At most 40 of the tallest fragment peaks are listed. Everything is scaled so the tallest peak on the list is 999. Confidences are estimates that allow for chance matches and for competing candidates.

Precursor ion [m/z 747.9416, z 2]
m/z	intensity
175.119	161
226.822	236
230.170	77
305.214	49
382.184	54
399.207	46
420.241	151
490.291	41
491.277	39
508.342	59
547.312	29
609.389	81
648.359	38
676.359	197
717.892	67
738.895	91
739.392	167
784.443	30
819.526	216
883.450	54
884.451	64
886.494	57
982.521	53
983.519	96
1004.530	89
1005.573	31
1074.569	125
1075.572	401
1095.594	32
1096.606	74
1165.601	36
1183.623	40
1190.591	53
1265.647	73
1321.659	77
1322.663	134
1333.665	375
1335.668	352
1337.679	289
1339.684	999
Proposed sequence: [TMTpro]-GQGEPLTGK[TMTpro], good, 90%
PTMs: a TMTpro tag on the N-terminus and a TMTpro tag on K9 | Elemental formula: C53[13C]14H113N13[15N]4O20 | Precursor error: -0.8 ppm
Peak assignments: 305.214 [tag ion], 490.291 [b2], 508.342 [y2], 547.312 [b3], 609.389 [y3], 648.359 [a4], 676.359 [b4], 819.526 [y5], 886.494 [b6]
Looks chimeric with: [TMTpro]-DAGYTAVISHR (2+), giving 175.119 [y1], 399.207 [y3], 491.277 [b2], 883.450 [b6], 982.521 [b7], 1074.569 [y10], 1095.594 [b8]

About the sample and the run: The digestion used trypsin. Which instrument? Orbitrap Fusion Lumos.